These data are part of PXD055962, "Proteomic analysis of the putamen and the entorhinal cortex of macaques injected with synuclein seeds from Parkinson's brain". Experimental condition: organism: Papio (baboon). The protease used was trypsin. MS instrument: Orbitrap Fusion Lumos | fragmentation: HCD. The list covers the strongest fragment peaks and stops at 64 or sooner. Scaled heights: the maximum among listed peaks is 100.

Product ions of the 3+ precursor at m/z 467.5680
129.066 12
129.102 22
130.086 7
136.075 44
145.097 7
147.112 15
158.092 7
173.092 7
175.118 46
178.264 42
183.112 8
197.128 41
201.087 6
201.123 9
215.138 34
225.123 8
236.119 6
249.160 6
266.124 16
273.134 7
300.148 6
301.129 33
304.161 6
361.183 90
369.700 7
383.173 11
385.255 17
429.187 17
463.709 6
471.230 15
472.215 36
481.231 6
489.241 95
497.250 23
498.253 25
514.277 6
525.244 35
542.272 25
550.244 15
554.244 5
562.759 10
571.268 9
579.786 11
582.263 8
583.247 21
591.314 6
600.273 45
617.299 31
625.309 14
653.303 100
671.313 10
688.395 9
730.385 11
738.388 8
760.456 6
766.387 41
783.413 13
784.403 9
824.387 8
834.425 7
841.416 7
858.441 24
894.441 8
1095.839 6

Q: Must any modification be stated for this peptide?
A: Nope.

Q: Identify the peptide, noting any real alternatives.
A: ELYHQLQQGER
Chance of being right: 99%

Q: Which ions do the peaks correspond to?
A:
136.075: Y immonium
158.092: y1-NH3
175.118: y1
215.138: a2
225.123: b2-H2O
236.119: y4-H2O++
266.124: int(HQ)
273.134: int(YH-CO)
300.148: y5-H2O++
301.129: int(YH)
304.161: y2
361.183: y3
429.187: int(YHQ)
471.230: y4-H2O
472.215: y4-NH3
489.241: y4
498.253: y8++
525.244: b4-H2O
542.272: int(LYHQ)
571.268: y9-NH3++
579.786: y9++
600.273: y5-NH3
617.299: y5
653.303: b5-H2O
671.313: b5
730.385: y6
766.387: b6-H2O
784.403: b6
841.416: y7-NH3
858.441: y7
894.441: b7-H2O

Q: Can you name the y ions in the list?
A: y1, y2, y3, y4, y5, y6, y7, y8 and y9.

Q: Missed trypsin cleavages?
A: None were missed.

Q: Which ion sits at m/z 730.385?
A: m/z 730.385 is assigned as y6, that is, the last 6 residues (LQQGER), charge 1+.